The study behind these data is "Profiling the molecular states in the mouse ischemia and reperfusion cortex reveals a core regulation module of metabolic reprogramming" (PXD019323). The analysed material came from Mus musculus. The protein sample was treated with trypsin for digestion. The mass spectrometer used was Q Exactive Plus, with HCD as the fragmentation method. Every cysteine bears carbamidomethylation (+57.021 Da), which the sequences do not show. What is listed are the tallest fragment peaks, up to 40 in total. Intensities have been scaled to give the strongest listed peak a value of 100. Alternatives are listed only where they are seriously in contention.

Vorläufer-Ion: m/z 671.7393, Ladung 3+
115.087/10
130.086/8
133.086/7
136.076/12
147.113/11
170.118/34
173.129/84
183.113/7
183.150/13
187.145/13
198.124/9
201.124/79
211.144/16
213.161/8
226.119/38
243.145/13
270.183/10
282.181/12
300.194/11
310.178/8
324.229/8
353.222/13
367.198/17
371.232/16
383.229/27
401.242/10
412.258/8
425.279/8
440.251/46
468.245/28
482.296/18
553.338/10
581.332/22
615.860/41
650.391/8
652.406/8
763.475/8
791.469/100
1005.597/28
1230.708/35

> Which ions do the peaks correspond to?
147.113 y1 | 310.178 y2 | 367.198 y3 | 468.245 y4 | 581.332 y5 | 791.469 y7 | 1005.597 y8 | 1230.708 y10 | 615.860 y10(2+) | 201.124 b2 | 300.194 b3 | 401.242 b4 | 130.086 y1-NH3 | 183.113 b2-H2O | 282.181 b3-H2O | 383.229 b4-H2O | 482.296 b5-H2O | 652.406 b7-H2O | 173.129 a2 | 183.150 IP-CO internal | 198.124 PQ-CO internal | 211.144 IP internal | 213.161 LV internal | 226.119 PQ internal | 270.183 VLG internal | 324.229 PII internal | 371.232 TVLG internal | 425.279 K[+86.0368]PI internal | 440.251 PQK[+86.0368] internal | 553.338 IPQK[+86.0368] internal | 650.391 PQK[+86.0368]PI internal | 763.475 PQK[+86.0368]PII internal | 136.076 imm. Y

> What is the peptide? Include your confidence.
SLVTVLGIPQK[+86.0368]PIITGYK
How sure: 90%